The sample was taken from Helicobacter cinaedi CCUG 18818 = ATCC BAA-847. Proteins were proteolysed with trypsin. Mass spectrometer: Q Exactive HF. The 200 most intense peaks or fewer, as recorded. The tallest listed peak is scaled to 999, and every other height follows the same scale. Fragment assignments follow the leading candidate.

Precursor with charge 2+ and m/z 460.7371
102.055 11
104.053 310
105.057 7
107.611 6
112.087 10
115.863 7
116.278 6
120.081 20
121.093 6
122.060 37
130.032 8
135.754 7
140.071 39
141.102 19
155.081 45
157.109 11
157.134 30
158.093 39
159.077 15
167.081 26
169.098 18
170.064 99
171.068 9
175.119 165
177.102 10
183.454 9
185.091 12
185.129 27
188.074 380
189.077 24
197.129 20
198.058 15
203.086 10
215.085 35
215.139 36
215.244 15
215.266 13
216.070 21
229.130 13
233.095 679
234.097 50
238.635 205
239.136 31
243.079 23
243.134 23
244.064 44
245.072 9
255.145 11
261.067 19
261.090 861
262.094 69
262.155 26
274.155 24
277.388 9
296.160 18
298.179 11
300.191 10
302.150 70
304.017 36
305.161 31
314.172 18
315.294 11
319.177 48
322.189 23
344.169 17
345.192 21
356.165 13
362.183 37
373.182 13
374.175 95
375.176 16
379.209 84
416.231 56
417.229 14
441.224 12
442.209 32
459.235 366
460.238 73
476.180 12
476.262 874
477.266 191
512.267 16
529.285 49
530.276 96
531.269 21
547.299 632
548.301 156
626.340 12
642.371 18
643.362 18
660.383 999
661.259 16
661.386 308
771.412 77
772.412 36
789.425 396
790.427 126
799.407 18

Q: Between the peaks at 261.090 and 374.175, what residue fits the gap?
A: The gap amounts to 113.085; the matching residue is leucine or isoleucine (L/I) at residue mass 113.084.

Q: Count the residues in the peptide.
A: 8 residues.

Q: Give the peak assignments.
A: 102.055 [E immonium]; 104.053 [M immonium]; 105.057 [M immonium isotope]; 112.087 [R-NH3 immonium]; 120.081 [F immonium]; 141.102 [int. AP-CO]; 155.081 [int. PG]; 157.109 [y1-H2O]; 157.134 [int. IA-CO]; 158.093 [y1-NH3]; 169.098 [int. AP]; 175.119 [y1]; 185.129 [int. IA]; 215.139 [int. EI-CO]; 233.095 [a2]; 234.097 [a2 isotope]; 238.635 [y4^2]; 239.136 [y4^2 isotope]; 243.079 [b2-H2O]; 243.134 [int. EI]; 261.090 [b2]; 262.094 [b2 isotope]; 274.155 [y5^2]; 296.160 [int. EIA-H2O]; 302.150 [int. PGF]; 305.161 [y2-NH3]; 314.172 [int. EIA]; 322.189 [y2]; 356.165 [b3-H2O]; 362.183 [y3-NH3]; 374.175 [b3]; 375.176 [b3 isotope]; 379.209 [y3]; 476.262 [y4]; 477.266 [y4 isotope]; 530.276 [y5-NH3]; 547.299 [y5]; 548.301 [y5 isotope]; 643.362 [y6-NH3]; 660.383 [y6]; 661.386 [y6 isotope]; 771.412 [y7-H2O]; 772.412 [y7-H2O isotope]; 789.425 [y7]; 790.427 [y7 isotope]

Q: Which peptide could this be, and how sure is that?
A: MEIAPGFR (confident, 99%)

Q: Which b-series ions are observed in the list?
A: b2 and b3.

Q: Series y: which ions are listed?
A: y1, y2, y3, y4, y5, y6 and y7.